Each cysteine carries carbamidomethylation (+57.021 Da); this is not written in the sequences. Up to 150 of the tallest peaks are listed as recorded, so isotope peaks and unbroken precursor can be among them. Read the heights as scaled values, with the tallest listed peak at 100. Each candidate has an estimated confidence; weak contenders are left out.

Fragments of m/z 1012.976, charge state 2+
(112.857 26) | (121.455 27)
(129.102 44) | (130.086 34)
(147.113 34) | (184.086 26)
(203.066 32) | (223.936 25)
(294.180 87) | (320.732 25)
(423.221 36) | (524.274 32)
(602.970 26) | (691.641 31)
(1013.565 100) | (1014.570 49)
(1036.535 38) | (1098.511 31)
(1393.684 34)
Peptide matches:
1) SDSGEGVDELHIVYTEFK (confidence 90%)
PTMs: none | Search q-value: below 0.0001 | Protein match: ATP synthase gamma chain (atpG, P9WPU9) | Protein positions: 173-190 | Protein's organism: Mycobacterium tuberculosis | Order not shown by the fragments: S1-D2, S3-V7, D8-L10, H11-Y14
Explained peaks: y2 at 294.18; y1-H2O at 129.10; y8 at 1036.54; y3 at 423.22; y1-NH3 at 130.09; y11 at 1393.68; y1 at 147.11; b2 at 203.07; y4 at 524.27

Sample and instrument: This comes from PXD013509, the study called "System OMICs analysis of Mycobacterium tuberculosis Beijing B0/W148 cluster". Taxon: Mycobacterium tuberculosis. Proteogenomic and multi-omics characterisation of Mycobacterium tuberculosis strain RUS_B0, a representative of the Beijing B0/W148 cluster, compared with reference strain H37Rv. Label-free proteomics of cultured cells was combined with genome and RNA-seq data to find expression differences, correct gene start sites and identify new genes; the H37Rv proteome came from a separate dataset. Recorded for this sample: material: cells; medium: Middlebrook 7H9 with OADC; extract: whole-cell lysate, in-gel trypsin digest. The enzyme used for digestion was trypsin. Data acquired on Q Exactive.